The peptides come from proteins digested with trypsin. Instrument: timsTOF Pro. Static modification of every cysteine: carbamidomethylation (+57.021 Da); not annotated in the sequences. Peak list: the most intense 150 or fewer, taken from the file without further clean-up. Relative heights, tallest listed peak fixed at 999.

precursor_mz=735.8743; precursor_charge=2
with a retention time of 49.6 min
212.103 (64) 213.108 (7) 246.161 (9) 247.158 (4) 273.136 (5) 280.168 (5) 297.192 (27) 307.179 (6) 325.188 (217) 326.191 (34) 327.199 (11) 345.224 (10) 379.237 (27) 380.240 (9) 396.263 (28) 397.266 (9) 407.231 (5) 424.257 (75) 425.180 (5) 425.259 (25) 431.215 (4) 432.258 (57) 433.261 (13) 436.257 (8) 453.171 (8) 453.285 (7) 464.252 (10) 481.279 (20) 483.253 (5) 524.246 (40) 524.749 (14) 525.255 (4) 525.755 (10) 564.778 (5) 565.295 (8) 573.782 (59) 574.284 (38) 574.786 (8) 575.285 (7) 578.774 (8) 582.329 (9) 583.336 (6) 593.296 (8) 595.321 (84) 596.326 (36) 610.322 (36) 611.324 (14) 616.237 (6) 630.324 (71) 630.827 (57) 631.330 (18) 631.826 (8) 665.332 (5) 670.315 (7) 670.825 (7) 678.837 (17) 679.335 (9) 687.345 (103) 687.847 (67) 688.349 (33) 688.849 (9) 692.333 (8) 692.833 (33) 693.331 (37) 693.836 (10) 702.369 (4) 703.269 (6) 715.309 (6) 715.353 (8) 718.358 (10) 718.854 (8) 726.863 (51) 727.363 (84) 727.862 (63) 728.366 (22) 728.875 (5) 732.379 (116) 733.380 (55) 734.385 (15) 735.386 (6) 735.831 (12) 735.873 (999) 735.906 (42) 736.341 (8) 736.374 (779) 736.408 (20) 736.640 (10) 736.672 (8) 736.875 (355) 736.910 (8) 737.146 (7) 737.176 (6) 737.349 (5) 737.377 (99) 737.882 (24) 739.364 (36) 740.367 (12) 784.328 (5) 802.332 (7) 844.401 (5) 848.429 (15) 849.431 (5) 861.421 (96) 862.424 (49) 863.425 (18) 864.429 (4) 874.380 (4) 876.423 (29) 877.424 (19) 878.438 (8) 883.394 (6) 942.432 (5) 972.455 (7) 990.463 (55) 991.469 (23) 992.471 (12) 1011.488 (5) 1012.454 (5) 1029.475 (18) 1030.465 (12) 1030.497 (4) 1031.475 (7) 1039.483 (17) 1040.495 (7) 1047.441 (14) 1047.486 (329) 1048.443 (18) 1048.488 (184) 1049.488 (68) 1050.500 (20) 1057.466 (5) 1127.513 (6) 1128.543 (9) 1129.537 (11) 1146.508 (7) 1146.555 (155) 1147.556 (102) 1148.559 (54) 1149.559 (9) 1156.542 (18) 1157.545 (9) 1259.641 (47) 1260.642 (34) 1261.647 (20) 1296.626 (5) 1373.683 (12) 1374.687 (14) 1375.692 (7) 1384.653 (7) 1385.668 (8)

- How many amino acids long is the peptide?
  Peptide length = 13 residues.

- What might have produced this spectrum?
  1) PNIVGEEHYSVAR (prob. 0.99)

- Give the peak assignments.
  m/z 735.873: prec^2
m/z 736.374: prec^2 M+1
m/z 1047.486: y9
m/z 325.188: b3
m/z 1048.488: y9 M+1
m/z 1146.555: y10
m/z 732.379: y6
m/z 687.345: y12^2
m/z 1147.556: y10 M+1
m/z 861.421: y7
m/z 727.363: prec-NH3^2
m/z 595.321: y5
m/z 424.257: b4
m/z 630.324: y11^2
m/z 1049.488: y9 M+2
m/z 687.847: y12^2 M+1
m/z 212.103: b2
m/z 727.862: prec-NH3^2 M+1
m/z 573.782: y10^2
m/z 432.258: y4
m/z 630.827: y11^2 M+1
m/z 733.380: y6 M+1
m/z 990.463: y8
m/z 1148.559: y10 M+2
m/z 726.863: prec-H2O^2
m/z 862.424: y7 M+1
m/z 1259.641: y11
m/z 524.246: y9^2
m/z 574.284: y10^2 M+1
m/z 596.326: y5 M+1
m/z 739.364: b7
m/z 610.322: b6
m/z 326.191: b3 M+1
m/z 1260.642: y11 M+1
m/z 688.349: y12^2 M+2
m/z 876.423: b8
m/z 396.263: a4
m/z 297.192: a3
m/z 425.259: b4 M+1
m/z 991.469: y8 M+1
m/z 728.366: prec-NH3^2 M+2
m/z 481.279: b5
m/z 1050.500: y9 M+3
m/z 1261.647: y11 M+2
m/z 877.424: b8 M+1
m/z 1029.475: y9-H2O
m/z 631.330: y11^2 M+2
m/z 863.425: y7 M+2
m/z 1039.483: b9
m/z 678.837: y12-NH3^2
m/z 734.385: y6 M+2
m/z 848.429: a8
m/z 524.749: y9^2 M+1
m/z 611.324: b6 M+1
m/z 1374.687: y12 M+1
m/z 433.261: y4 M+1
m/z 740.367: b7 M+1
m/z 1373.683: y12
m/z 992.471: y8 M+2
m/z 1030.465: y9-NH3
m/z 1129.537: y10-NH3
m/z 464.252: b5-NH3
m/z 345.224: y3
m/z 1128.543: y10-H2O
m/z 582.329: a6
m/z 1149.559: y10 M+3
m/z 397.266: a4 M+1
m/z 679.335: y12-NH3^2 M+1
m/z 688.849: y12^2 M+3
m/z 574.786: y10^2 M+2
m/z 453.171: internal-GEEH
m/z 715.353: y6-NH3
m/z 631.826: y11^2 M+3
m/z 593.296: b6-NH3
m/z 1031.475: y9-NH3 M+1
m/z 213.108: b2 M+1
m/z 453.285: a5
m/z 1040.495: b9 M+1
m/z 1375.692: y12 M+2
m/z 972.455: y8-H2O
m/z 575.285: y10^2 M+3
m/z 583.336: a6 M+1
m/z 307.179: b3-H2O
m/z 735.386: y6 M+3
m/z 564.778: y10-H2O^2
m/z 1011.488: a9
m/z 844.401: y7-NH3
m/z 849.431: a8 M+1
m/z 407.231: b4-NH3
m/z 1296.626: b12
m/z 525.255: y9^2 M+2
m/z 864.429: y7 M+3
m/z 431.215: y7^2

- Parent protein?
  ATP synthase subunit beta (EDS130_LOCUS9591, A0A813ZAF3, Adineta ricciae), residues 427 to 439; the same sequence is also encoded elsewhere (other genes: 7).